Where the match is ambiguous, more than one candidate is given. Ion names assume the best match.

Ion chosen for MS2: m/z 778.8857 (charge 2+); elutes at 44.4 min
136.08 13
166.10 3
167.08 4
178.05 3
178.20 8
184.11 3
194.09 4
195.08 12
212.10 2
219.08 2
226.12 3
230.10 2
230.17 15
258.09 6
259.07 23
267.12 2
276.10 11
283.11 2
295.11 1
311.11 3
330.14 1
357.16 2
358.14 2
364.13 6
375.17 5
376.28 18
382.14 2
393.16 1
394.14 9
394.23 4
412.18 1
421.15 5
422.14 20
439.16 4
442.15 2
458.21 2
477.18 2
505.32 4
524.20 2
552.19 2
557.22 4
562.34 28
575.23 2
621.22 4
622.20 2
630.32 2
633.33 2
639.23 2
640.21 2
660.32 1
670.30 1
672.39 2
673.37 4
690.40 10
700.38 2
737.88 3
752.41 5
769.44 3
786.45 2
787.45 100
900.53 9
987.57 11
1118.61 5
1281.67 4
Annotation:
- imm(Y), 136.08
- b2-CH4SO+, 212.10
- int. MS, 219.08
- int. PQ, 226.12
- tag ion, 230.17
- b2-H2O+, 258.09
- b2-NH3+, 259.07
- int. YM-CO, 267.12
- b2+, 276.10
- int. M[Oxidation]Y-CO, 283.11
- int. YM, 295.11
- int. M[Oxidation]Y, 311.11
- int. YMS-H2O, 364.13
- b3-CH4SO+, 375.17
- y1+, 376.28
- int. YMS, 382.14
- y5++, 394.23
- int. PQGE, 412.18
- b3-H2O+, 421.15
- b3-NH3+, 422.14
- b3+, 439.16
- int. M[Oxidation]YM, 442.15
- y2+, 505.32
- b4-H2O+, 552.19
- y3+, 562.34
- b5-H2O+, 639.23
- b5-NH3+, 640.21
- y4-H2O+, 672.39
- y4-NH3+, 673.37
- y4+, 690.40
- y5-H2O+, 769.44
- y5+, 787.45
- y6+, 900.53
- y7+, 987.57
- y8+, 1118.61
- y9+, 1281.67
Ranking: {"QM[Oxidation]YMSLPQGEK[TMT6plex]": "almost certain"}
PTMs: oxidation on M2 and a TMT 6/10/11-plex tag on K11
Chemical formula: C64[13C]4H110N15[15N]O21S2
Calculated monoisotopic mass: 1555.7577 Da
Error: -0.6 ppm
Measured neutral mass: 1555.757 Da
Residues the ladder does not order: Q1-M2

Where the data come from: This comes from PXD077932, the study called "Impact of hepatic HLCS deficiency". Source organism: Mus musculus. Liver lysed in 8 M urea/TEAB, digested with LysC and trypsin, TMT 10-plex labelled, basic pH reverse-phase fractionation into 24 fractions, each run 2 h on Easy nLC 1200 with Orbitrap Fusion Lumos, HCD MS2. Recorded for this sample: run type: fraction series; material: liver; genotype: Hlcs floxed; time: 24 h fasted; tmt mix: eGFP-injected control and iCre-injected Hlcs liver knockout; fraction: 16. For digestion, trypsin was used. Fragmentation was carried out by HCD, with Orbitrap Fusion Lumos as the instrument.